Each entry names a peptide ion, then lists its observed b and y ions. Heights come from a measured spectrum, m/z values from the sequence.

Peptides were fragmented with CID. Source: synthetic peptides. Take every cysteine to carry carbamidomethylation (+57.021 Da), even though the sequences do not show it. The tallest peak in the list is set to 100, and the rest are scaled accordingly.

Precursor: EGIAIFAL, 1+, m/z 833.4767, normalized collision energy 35
300.155	3	b3
350.207	3	y3
371.193	13	b4
463.292	7	y4
484.277	33	b5
534.329	5	y5
631.345	59	b6
647.413	2	y6
702.382	100	b7

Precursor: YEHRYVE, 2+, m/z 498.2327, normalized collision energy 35
148.060	3	y1
247.129	5	y2
293.113	12	b2
352.180	71	y5++
375.172	14	b5++
410.192	1	y3
416.701	8	y6++
424.706	100	b6++
430.172	7	b3
566.293	12	y4
586.273	5	b4
703.352	46	y5
749.337	10	b5
832.395	4	y6
848.405	10	b6

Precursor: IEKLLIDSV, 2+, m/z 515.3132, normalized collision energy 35
205.118	20	y2
243.134	31	b2
320.145	30	y3
355.744	3	b6++
371.229	8	b3
413.258	6	b7++
433.229	39	y4
456.774	34	b8++
484.313	20	b4
546.313	13	y5
597.397	73	b5
659.397	18	y6
710.481	100	b6
787.492	81	y7
825.508	34	b7
912.540	14	b8
916.535	12	y8

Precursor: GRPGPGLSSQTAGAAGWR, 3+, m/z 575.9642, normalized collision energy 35
175.119	2	y1
214.130	3	b2
318.185	4	b7++
344.680	1	y7++
361.198	8	y2
395.204	3	y8++
405.217	5	b9++
418.220	22	y3
459.233	2	y9++
469.246	25	b10++
489.257	22	y4
502.749	3	y10++
519.770	44	b11++
522.278	1	b6
546.265	20	y11++
555.289	100	b12++
560.294	12	y5
583.799	10	b13++
617.315	68	y6
619.318	33	b14++
635.362	8	b7
654.836	39	b15++
683.347	8	b16++
688.353	32	y7
722.394	7	b8
756.881	20	y16++
776.387	8	b17++
789.400	19	y8
809.426	4	b9
917.459	3	y9
937.485	4	b10
1004.491	1	y10
1038.533	2	b11

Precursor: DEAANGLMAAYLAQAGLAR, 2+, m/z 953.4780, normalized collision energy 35
316.114	3	b3
359.240	12	y3
387.151	3	b4
416.262	25	y4
481.775	2	y9++
487.299	40	y5
501.194	4	b5
517.293	1	y10++
558.215	7	b6
615.357	56	y6
618.332	4	y12++
671.299	12	b7
674.874	3	y13++
686.394	94	y7
703.385	3	y14++
760.406	3	y15++
795.925	3	y16++
799.478	69	y8
802.340	20	b8
831.443	4	y17++
873.377	22	b9
895.965	5	y18++
944.414	69	b10
962.542	80	y9
1033.579	76	y10
1104.616	78	y11
1107.478	39	b11
1220.562	37	b12
1235.656	100	y12
1291.599	33	b13
1348.741	15	y13
1405.762	18	y14
1419.657	20	b14
1490.694	20	b15
1519.805	9	y15
1547.716	10	b16
1590.842	14	y16
1660.800	11	b17
1661.879	7	y17
1731.837	5	b18

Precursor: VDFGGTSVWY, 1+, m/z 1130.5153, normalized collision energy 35
368.160	2	y2
476.214	1	b5
554.261	1	y4
577.262	8	b6
655.309	2	y5
664.294	16	b7
712.330	2	y6
763.362	100	b8
769.352	6	y7
916.420	11	y8
949.441	98	b9

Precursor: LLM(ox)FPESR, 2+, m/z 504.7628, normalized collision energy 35
227.175	19	b2
244.627	1	y4++
262.151	13	y2
374.211	35	b3
391.679	72	y6++
448.221	22	y7++
488.246	70	y4
521.279	14	b4
618.332	2	b5
635.315	100	y5
747.375	8	b6
782.350	99	y6
895.434	3	y7

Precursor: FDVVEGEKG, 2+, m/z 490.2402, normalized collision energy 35
204.134	6	y2
263.103	49	b2
333.177	3	y3
359.193	7	y7++
362.171	44	b3
390.198	37	y4
416.706	11	y8++
452.724	48	b8++
461.239	29	b4
519.241	66	y5
590.282	18	b5
618.309	95	y6
647.304	4	b6
717.378	100	y7
776.346	20	b7
832.405	20	y8

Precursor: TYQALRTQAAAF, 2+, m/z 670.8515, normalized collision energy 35
237.123	7	y2
308.160	2	y3
379.198	3	y4
393.177	2	b3
464.214	2	b4
507.256	2	y5
517.275	5	b9++
538.796	9	y10++
552.793	45	b10++
577.298	3	b5
588.312	100	b11++
608.304	5	y6
733.399	8	b6
764.405	8	y7
834.447	4	b7
877.489	4	y8
948.526	4	y9
962.505	12	b8
1033.542	12	b9
1076.585	3	y10
1104.580	18	b10
1175.617	2	b11